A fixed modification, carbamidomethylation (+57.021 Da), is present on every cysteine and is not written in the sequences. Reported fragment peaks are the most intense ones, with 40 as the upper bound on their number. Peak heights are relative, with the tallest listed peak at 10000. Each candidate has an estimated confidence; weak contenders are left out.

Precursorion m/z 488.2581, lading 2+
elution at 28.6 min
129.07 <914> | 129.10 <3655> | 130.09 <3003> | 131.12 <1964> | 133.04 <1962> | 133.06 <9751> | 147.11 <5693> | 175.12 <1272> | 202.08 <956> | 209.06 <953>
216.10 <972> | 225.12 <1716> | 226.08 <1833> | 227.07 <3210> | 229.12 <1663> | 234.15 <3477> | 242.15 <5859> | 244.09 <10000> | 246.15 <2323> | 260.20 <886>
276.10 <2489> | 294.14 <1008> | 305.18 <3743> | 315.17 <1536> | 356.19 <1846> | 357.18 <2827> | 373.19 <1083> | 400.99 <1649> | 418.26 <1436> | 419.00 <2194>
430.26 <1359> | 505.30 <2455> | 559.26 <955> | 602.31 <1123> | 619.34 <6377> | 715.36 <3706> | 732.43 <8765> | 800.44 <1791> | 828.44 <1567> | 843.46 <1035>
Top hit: DQLNSLASK
Conf.: very high
Elemental formula: C40H70N12O16
Calculated monoisotopic mass: 974.5033 Da
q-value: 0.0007
Protein match: C3/C5 convertase (si:ch1073-280e3.1, A0A8C4IF69)
Species: Dicentrarchus labrax
Order taken from the database: D1-Q2
Matched peaks: 147.11 [y1], 234.15 [y2], 305.18 [y3], 418.26 [y4], 505.30 [y5], 619.34 [y6], 732.43 [y7], 244.09 [b2], 357.18 [b3], 129.10 [y1-H2O], 130.09 [y1-NH3], 602.31 [y6-NH3], 843.46 [y8-NH3], 226.08 [b2-H2O], 227.07 [b2-NH3], 216.10 [a2], 202.08 [int NS], 242.15 [int QL], 315.17 [int LNS], 356.19 [int QLN]

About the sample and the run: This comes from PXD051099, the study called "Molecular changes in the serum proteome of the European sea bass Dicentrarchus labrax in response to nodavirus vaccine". Origin (species): Dicentrarchus labrax. The sample: material: blood serum. Enzyme: trypsin. Source instrument: Orbitrap Exploris 480.